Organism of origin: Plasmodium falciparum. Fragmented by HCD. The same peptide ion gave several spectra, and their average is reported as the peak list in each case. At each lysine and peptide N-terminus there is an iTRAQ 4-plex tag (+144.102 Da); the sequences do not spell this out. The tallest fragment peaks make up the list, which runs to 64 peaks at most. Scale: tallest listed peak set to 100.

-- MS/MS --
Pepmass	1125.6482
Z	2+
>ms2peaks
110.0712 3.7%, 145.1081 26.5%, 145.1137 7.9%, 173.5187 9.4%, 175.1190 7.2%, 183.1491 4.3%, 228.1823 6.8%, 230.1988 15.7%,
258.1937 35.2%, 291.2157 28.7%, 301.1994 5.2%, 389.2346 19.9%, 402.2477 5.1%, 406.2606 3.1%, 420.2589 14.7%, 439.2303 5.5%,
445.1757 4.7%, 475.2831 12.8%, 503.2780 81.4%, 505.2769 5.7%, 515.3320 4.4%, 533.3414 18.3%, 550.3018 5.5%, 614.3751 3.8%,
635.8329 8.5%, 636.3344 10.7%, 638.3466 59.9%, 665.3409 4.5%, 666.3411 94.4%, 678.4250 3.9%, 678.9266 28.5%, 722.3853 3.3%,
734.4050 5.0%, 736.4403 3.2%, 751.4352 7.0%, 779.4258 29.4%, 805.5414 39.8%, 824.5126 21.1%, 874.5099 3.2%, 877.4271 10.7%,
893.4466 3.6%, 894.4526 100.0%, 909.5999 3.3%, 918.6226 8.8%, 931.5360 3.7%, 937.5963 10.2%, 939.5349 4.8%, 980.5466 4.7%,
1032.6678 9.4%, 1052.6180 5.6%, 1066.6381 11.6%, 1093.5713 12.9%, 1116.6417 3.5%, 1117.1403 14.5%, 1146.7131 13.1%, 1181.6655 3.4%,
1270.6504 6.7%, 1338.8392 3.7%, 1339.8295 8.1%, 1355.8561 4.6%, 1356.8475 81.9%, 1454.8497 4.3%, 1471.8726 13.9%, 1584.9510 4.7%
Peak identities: 291.22 is y(1), 420.26 is y(2), 533.34 is y(3), 805.54 is y(4), 918.62 is y(5), 1032.67 is y(6), 1146.71 is y(7), 1356.85 is y(9), 678.93 is y(9)++, 1471.87 is y(10), 736.44 is y(10)++, 1584.95 is y(11), 874.51 is y(12)++, 931.54 is y(13)++, 258.19 is b(1), 389.23 is b(2), 503.28 is b(3), 666.34 is b(4), 779.43 is b(5), 894.45 is b(6), 980.55 is b(14)++, 402.25 is y(2)-H2O, 515.33 is y(3)-H2O, 1338.84 is y(9)-H2O, 1339.83 is y(9)-NH3, 1454.85 is y(10)-NH3, 877.43 is b(6)-NH3, 230.20 is a(1), 475.28 is a(3), 638.35 is a(4), 751.44 is a(5), 1116.64 is parent-H2O++, 1117.14 is parent-NH3++, 439.23 is int. PLNN, 614.38 is int. NNIK, 824.51 is int. PLNNIK, 145.11 is cleaved tag
Putative IDs:
- LMNYIDPLNNIKLEK, 99%
PTMs: only the fixed ones
Molecular formula: C94[13C]9H172N23[15N]3O27S
Calculated mass: 2249.2819 Da
Matched intensity: 84%
Residues whose order the peaks leave open: P7-L8